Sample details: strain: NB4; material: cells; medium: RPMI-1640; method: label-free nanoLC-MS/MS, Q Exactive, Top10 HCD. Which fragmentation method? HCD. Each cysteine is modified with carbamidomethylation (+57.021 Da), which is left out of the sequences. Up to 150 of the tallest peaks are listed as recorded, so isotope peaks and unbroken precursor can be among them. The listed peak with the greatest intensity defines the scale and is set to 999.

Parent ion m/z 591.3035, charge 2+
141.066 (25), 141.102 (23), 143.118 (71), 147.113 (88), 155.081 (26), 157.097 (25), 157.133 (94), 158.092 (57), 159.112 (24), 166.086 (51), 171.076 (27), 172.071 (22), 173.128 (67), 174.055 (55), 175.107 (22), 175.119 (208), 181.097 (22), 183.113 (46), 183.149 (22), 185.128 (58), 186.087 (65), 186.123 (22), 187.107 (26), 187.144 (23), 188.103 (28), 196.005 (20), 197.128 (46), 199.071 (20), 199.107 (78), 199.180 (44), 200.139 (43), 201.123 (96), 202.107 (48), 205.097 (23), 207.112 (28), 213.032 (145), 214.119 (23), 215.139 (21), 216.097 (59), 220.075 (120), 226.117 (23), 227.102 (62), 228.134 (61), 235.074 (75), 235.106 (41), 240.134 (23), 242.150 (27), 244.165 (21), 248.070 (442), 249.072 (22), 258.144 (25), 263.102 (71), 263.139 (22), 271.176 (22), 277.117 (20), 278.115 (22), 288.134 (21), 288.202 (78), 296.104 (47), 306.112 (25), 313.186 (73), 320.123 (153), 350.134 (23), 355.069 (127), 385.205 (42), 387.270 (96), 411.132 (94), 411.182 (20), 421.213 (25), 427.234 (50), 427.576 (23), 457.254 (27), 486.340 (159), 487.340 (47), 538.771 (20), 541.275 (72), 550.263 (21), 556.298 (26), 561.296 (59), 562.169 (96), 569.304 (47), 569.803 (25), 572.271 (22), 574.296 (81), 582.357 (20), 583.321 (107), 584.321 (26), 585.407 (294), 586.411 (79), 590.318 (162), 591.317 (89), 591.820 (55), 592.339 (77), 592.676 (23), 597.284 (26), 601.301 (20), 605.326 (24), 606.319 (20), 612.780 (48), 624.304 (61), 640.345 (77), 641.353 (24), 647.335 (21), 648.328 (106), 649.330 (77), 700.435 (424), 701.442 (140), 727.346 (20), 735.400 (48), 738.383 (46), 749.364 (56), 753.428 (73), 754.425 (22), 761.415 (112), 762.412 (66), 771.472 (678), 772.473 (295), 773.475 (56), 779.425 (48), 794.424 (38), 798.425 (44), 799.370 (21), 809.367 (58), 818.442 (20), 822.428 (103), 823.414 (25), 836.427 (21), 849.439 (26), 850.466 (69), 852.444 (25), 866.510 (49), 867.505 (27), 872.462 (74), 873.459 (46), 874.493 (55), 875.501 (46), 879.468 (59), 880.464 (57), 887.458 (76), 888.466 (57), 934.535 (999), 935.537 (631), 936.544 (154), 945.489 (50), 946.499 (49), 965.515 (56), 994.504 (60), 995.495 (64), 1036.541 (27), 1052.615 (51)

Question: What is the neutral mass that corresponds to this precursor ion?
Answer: Neutral mass = 2 × (m/z − 1.00728) = 1180.592 Da.

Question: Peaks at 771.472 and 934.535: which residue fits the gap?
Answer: The interval measures 163.063 and matches tyrosine (Y), residue mass 163.063.

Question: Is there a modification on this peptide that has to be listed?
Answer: Nope.

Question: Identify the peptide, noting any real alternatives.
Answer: SCYADVVVLR (0.99)

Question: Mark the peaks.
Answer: 934.535 y8 | 771.472 y7 | 935.537 y8 isotope | 248.070 b2 | 700.435 y6 | 772.473 y7 isotope | 585.407 y5 | 175.119 y1 | 486.340 y4 | 936.544 y8 2nd isotope | 701.442 y6 isotope | 220.075 a2 | 387.270 y3 | 411.132 b3 | 586.411 y5 isotope | 288.202 y2 | 158.092 y1-NH3 | 773.475 y7 2nd isotope | 487.340 y4 isotope | 385.205 int(ADVV) | 235.106 int(YA) | 207.112 int(YA-CO) | 350.134 int(YAD) | 249.072 b2 isotope | 271.176 y2-NH3